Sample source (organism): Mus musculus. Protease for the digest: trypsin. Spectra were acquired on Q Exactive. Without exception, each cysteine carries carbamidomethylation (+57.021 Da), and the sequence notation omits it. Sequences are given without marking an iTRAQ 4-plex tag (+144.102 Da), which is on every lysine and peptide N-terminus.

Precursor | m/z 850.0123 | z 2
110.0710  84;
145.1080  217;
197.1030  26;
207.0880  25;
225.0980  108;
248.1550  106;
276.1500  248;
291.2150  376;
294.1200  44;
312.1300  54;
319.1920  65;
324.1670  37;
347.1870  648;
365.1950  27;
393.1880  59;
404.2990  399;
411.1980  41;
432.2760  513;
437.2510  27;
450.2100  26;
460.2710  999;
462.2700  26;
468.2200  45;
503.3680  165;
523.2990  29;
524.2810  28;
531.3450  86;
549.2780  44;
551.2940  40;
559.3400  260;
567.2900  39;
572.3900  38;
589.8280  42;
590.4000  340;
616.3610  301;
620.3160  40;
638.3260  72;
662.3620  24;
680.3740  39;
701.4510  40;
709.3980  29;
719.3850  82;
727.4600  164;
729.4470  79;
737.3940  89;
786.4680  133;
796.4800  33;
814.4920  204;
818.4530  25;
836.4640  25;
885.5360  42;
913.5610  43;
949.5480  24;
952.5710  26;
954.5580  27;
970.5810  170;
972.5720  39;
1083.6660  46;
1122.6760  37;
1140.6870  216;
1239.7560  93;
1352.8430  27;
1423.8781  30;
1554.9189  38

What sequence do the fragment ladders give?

The precursor ion at m/z 850.0123 carries charge 2+, so its neutral mass is 1698.010 Da.

The y series is read from the C-terminus and starts from water plus a proton (19.018):
y1 291.2150: +272.1972 = K(+144.10)
y2 404.2990: +113.0840 = L/I
y3 503.3680: +99.0690 = V
y4 590.4000: +87.0320 = S
y5 727.4600: +137.0600 = H
y6 814.4920: +87.0320 = S
y7 913.5610: +99.0690 = V
y8 970.5810: +57.0200 = G
y9 1083.6660: +113.0850 = L/I
y10 1140.6870: +57.0210 = G
y11 1239.7560: +99.0690 = V
y12 1352.8430: +113.0870 = L/I
y13 1423.8781: +71.0351 = A
The gap from the last y ion to the whole peptide (MH+) is 275.14, which corresponds to M with the terminal +144.10

Starting from a proton (1.007), the b series reads from the N-terminus:
b1 276.1500: +275.1427 = M with the terminal +144.10
b2 347.1870: +71.0370 = A
b3 460.2710: +113.0840 = L/I
b4 559.3400: +99.0690 = V
b5 616.3610: +57.0210 = G
b6 729.4470: +113.0860 = L/I
b7 786.4680: +57.0210 = G
b8 885.5360: +99.0680 = V
b9 972.5720: +87.0360 = S

The spectrum matches MALVGLGVSHSVLK, whose calculated mass is 1698.011 Da. The masses do not tell L from I, so that choice is not read from the ladders.

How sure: 99%
Peak labels: {"immonium H": 110.0710, "intact tag": 145.1080, "int. SH-CO": 197.1030, "int. SH-H2O": 207.0880, "int. SH": 225.0980, "a1": 248.1550, "b1": 276.1500, "y1": 291.2150, "int. SHS-H2O": 294.1200, "int. SHS": 312.1300, "a2": 319.1920, "int. VSH": 324.1670, "b2": 347.1870, "y2": 404.2990, "int. VSHS": 411.1980, "a3": 432.2760, "int. HSVL": 437.2510, "b3": 460.2710, "y3": 503.3680, "a4": 531.3450, "b4": 559.3400, "y4-H2O": 572.3900, "b11-H2O^2": 589.8280, "y4": 590.4000, "b5": 616.3610, "a6": 701.4510, "y5": 727.4600, "b6": 729.4470, "b7": 786.4680, "y6-H2O": 796.4800, "y6": 814.4920, "b8": 885.5360, "y7": 913.5610, "y8-H2O": 952.5710, "b9-H2O": 954.5580, "y8": 970.5810, "b9": 972.5720, "y9": 1083.6660, "y10-H2O": 1122.6760, "y10": 1140.6870, "y11": 1239.7560, "y12": 1352.8430, "y13": 1423.8781}